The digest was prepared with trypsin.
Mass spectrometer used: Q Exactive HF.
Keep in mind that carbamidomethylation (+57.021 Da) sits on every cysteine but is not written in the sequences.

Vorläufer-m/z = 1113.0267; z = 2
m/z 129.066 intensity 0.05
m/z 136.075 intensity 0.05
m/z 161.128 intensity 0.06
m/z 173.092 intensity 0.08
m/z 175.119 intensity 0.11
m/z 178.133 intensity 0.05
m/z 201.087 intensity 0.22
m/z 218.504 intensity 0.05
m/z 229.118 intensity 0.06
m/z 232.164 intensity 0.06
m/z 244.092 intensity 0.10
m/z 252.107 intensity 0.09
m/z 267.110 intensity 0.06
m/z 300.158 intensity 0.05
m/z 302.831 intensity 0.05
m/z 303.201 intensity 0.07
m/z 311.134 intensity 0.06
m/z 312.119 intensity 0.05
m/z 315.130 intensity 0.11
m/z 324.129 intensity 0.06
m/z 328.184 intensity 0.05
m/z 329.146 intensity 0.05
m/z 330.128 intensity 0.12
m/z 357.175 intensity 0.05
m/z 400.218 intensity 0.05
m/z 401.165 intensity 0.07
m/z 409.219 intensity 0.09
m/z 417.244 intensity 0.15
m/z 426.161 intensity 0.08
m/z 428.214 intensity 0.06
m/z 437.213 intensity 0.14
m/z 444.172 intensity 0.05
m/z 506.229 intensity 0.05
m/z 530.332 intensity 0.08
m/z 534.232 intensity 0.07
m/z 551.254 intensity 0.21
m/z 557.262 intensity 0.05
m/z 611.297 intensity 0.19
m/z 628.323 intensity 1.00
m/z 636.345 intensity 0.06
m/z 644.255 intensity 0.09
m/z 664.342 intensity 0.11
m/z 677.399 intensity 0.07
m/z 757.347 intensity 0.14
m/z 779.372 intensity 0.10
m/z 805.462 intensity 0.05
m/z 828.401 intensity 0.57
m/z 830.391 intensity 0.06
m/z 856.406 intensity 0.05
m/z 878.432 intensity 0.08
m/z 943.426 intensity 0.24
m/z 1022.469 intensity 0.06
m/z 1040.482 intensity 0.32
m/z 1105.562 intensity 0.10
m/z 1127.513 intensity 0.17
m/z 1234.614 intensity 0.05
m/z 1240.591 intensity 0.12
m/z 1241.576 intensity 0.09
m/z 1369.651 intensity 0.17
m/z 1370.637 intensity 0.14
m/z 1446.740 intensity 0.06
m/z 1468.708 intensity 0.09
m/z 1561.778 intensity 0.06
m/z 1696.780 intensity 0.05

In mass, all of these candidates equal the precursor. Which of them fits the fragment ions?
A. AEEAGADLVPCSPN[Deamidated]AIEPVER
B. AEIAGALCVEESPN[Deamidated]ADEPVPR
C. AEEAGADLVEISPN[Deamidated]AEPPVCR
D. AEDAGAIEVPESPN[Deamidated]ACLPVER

Best fit: C

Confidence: near certain, 99%
Fragment assignments:
- AG internal, 129.066
- a2, 173.092
- y1, 175.119
- b2, 201.087
- DL internal, 229.118
- GAD internal, 244.092
- ADL internal, 300.158
- b3-H2O, 312.119
- AGAD internal, 315.130
- DLV internal, 328.184
- EAGA internal, 329.146
- b3, 330.128
- GADL internal, 357.175
- b4, 401.165
- y5-NH3, 611.297
- y5, 628.323
- b7, 644.255
- b8, 757.347
- y7, 828.401
- b9, 856.406
- y8, 943.426
- y9-H2O, 1022.469
- y9, 1040.482
- y10, 1127.513
- y11, 1240.591
- y12, 1369.651
- b15, 1468.708